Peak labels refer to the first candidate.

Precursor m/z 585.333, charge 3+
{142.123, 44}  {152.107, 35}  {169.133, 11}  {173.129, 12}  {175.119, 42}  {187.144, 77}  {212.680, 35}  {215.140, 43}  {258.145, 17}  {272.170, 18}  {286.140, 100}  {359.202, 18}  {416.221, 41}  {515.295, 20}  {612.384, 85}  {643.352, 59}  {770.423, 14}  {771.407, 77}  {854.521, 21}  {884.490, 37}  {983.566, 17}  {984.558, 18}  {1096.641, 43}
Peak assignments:
* 175.119 = y1 +R
* 612.384 = y5
* 854.521 = y7 +NK
* 983.566 = y8 +E
* 1096.641 = y9 +L
* 770.423 = y14++
* 215.140 = b2 +LT
* 187.144 = a2
Leading candidate: LTGGESLLENKPVLQR
Confidence: 0.90
Modifications: none
Elemental formula: C76H132N22O25
Share of listed intensity explained: 39%
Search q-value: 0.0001
Order not fixed by the main ion series: L1-T2, G3-L7, N10-K11, P12-Q15
Likely interfering peptide: DGLLQQVGSPR [z=2] - y2 272.170, b3 286.140, y3 359.202, y5 515.295, y6 643.352, y7 771.407, y8 884.490

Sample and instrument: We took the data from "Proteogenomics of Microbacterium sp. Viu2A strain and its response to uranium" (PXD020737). Taxonomy: Microbacterium sp. Conditions of this sample: strain: Viu2A. The proteins had been digested by trypsin. Spectra from Q Exactive HF.